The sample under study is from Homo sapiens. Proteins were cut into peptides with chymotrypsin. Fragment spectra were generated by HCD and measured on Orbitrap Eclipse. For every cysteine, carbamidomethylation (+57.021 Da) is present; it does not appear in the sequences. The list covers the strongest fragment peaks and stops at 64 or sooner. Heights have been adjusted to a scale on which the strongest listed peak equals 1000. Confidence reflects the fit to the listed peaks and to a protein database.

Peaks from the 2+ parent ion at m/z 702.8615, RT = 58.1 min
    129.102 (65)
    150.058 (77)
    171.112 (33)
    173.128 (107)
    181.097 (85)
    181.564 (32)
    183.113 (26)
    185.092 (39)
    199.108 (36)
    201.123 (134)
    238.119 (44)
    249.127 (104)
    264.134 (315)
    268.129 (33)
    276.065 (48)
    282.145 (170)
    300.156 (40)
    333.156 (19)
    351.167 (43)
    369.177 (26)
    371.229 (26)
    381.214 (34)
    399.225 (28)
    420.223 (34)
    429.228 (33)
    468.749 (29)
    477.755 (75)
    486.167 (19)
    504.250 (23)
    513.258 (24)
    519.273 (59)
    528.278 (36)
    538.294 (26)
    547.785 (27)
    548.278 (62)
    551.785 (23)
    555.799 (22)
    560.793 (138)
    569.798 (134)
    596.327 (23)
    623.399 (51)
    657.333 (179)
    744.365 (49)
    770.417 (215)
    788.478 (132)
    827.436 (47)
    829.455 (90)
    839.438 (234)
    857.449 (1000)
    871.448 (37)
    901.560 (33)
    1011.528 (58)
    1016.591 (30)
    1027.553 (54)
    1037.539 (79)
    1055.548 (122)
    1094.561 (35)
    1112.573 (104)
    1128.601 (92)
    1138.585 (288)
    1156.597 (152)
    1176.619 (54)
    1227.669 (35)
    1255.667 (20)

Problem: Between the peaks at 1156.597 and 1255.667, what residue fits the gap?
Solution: Here the gap is 99.070, a match for valine (V) with its residue mass of 99.068.

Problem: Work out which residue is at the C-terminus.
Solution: Methionine (M).

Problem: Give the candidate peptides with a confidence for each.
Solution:
1. LGTRNDLSPTTVM | firm

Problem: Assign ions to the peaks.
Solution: [(150.06, "y(1)"), (249.13, "y(2)"), (548.28, "y(5)"), (171.11, "b(2)"), (657.33, "b(6)"), (770.42, "b(7)"), (857.45, "b(8)"), (429.23, "b(8)++"), (477.76, "b(9)++"), (1055.55, "b(10)"), (528.28, "b(10)++"), (1156.60, "b(11)"), (1255.67, "b(12)"), (839.44, "b(8)-H2O"), (420.22, "b(8)-H2O++"), (468.75, "b(9)-H2O++"), (1037.54, "b(10)-H2O"), (519.27, "b(10)-H2O++"), (1138.59, "b(11)-H2O"), (569.80, "b(11)-H2O++"), (829.46, "a(8)"), (1027.55, "a(10)"), (1128.60, "a(11)"), (1227.67, "a(12)"), (173.13, "internal LS-CO"), (181.10, "internal PT-H2O"), (183.11, "internal LS-H2O"), (185.09, "internal SP"), (199.11, "internal PT"), (201.12, "internal LS"), (282.15, "internal PTT-H2O"), (300.16, "internal PTT"), (399.23, "internal LSPT")]

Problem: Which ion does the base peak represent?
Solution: Assignment for m/z 857.449: b(8), i.e. the first 8 residues (LGTRNDLS), charge 1+.

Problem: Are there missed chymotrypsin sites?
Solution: Uncut after L1 and L7; total 2.

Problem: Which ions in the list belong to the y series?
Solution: y1, y2 and y5.

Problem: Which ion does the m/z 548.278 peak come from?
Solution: At m/z 548.278: y(5), corresponding to the last 5 residues (PTTVM), charge 1+.